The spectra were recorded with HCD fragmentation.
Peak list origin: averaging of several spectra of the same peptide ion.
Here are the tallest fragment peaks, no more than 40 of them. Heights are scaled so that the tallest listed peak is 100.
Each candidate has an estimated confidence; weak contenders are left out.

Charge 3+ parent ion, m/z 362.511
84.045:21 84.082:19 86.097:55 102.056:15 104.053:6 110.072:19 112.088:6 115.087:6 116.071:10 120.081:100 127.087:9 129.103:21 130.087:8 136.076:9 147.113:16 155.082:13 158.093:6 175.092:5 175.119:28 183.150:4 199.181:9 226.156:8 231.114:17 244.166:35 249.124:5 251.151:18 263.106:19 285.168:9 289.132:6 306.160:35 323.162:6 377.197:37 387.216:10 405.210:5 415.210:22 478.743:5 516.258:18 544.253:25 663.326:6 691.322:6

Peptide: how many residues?
A total of 8 residues.

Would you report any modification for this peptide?
No, none to report.

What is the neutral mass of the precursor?
It is 1084.511 Da, since (m/z − 1.00728) × 3 gives that value.

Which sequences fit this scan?
1) EFREFAMR (confidence 0.99)

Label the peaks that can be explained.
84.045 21 imm(E-H2O)
84.082 19 ?
86.097 55 ?
102.056 15 a1
104.053 6 imm(M)
110.072 19 ?
112.088 6 imm(R-NH3)
115.087 6 ?
116.071 10 ?
120.081 100 imm(F)
127.087 9 ?
129.103 21 ?
130.087 8 ?
136.076 9 ?
147.113 16 ?
155.082 13 ?
158.093 6 y1-NH3
175.092 5 ?
175.119 28 y1
183.150 4 ?
199.181 9 ?
226.156 8 ?
231.114 17 ?
244.166 35 ?
249.124 5 a2
251.151 18 ?
263.106 19 ?
285.168 9 ?
289.132 6 y2-NH3
306.160 35 y2
323.162 6 ?
377.197 37 y3
387.216 10 ?
405.210 5 y6²⁺
415.210 22 b3-H2O
478.743 5 y7²⁺
516.258 18 ?
544.253 25 b4-H2O
663.326 6 ?
691.322 6 b5-H2O

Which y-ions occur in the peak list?
y1, y2, y3, y6 and y7.

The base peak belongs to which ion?
m/z 120.081 is labelled imm(F), which refers to the immonium ion of phenylalanine.

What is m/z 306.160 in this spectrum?
m/z 306.160 = y2; the last 2 residues (MR), charge 1+.

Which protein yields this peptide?
Large-conductance mechanosensitive channel (mscL, P0A742), residues 6 to 13.